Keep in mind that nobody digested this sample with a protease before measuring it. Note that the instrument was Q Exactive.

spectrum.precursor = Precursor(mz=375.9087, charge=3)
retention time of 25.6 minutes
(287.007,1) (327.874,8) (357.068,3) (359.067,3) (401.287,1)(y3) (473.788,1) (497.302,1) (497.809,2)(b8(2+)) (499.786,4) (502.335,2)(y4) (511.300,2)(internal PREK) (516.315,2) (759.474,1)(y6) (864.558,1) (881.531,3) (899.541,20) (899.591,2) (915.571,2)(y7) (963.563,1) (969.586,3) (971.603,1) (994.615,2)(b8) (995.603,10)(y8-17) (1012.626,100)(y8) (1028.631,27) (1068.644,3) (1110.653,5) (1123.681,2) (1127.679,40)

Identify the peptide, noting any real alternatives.
IPREKTLRL [98%]

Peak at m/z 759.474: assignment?
The m/z 759.474 peak is y6, meaning the last 6 residues (EKTLRL), charge 1+.

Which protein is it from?
Leucine-rich PPR motif-containing protein, mitochondrial (LRPPRC, P42704), residues 987 to 995.

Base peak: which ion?
m/z 1012.626, ion y8, the last 8 residues (PREKTLRL), charge 1+.

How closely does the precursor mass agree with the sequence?
Theory gives m/z 375.9083; the error is then +1.1 ppm.